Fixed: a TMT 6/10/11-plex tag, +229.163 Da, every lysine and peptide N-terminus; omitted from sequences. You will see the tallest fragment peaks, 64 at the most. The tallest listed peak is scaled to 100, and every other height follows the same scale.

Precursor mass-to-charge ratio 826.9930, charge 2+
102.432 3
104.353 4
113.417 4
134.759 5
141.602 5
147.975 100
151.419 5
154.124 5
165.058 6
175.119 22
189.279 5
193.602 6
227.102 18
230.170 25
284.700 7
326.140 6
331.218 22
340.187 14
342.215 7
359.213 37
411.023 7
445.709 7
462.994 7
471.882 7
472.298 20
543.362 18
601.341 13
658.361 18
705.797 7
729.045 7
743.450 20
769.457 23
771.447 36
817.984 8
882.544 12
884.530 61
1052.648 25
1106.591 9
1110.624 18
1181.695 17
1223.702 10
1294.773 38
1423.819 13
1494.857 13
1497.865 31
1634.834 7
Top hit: ELEGLLPELAALR [99%]
PTMs: only the fixed ones | Molecular formula: C72[13C]4H130N17[15N]O22 | Calculated monoisotopic mass: 1651.9712 Da | Mass error: +0.2 ppm | Cleavages seen: 9 of 12 | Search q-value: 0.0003 | Organism: Canis lupus
Fragment annotation:
  175.119 y1
  227.102 int(PE)
  230.170 whole tag
  331.218 a1
  340.187 int(LPE)
  342.215 y3-NH3
  359.213 b1
  472.298 b2
  543.362 y5
  601.341 b3
  658.361 b4
  743.450 a5
  769.457 y7
  771.447 b5
  817.984 precursor-H2O²⁺
  882.544 y8
  884.530 b6
  1052.648 y10
  1110.624 b8
  1181.695 y11
  1223.702 b9
  1294.773 y12

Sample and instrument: Taxon: Canis lupus familiaris. The sample: strain: MDCK-II. Digestion protease: trypsin. Measured on Orbitrap Fusion Lumos.